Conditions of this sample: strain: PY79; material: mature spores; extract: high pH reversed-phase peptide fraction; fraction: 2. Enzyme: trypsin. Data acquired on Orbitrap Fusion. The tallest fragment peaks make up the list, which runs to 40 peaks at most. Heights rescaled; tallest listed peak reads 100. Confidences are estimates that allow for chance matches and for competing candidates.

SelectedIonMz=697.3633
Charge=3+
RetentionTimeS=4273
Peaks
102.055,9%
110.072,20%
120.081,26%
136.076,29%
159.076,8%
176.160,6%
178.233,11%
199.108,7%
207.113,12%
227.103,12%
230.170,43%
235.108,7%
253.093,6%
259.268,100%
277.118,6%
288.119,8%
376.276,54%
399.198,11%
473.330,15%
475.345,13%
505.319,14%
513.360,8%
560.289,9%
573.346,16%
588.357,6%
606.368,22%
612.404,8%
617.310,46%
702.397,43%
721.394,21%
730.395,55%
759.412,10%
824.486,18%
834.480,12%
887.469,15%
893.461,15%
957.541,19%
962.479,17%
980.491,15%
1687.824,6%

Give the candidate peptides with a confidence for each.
{"[TMT6plex]-GGSEGIYSFELDTEK[TMT6plex]": "high, 99%"}

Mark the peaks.
- 730.40: b6
- 376.28: y1
- 617.31: b5
- 230.17: intact tag
- 702.40: a6
- 136.08: imm(Y)
- 120.08: imm(F)
- 606.37: y3
- 721.39: y4
- 962.48: b8-H2O
- 893.46: b7
- 980.49: b8
- 505.32: y2
- 834.48: y5
- 207.11: int SF-CO
- 560.29: b4
- 102.06: imm(E)
- 235.11: int SF
- 277.12: int FE
- 588.36: y3-H2O

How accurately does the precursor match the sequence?
The calculated m/z equals 697.3613; accordingly, the error equals +2.8 ppm.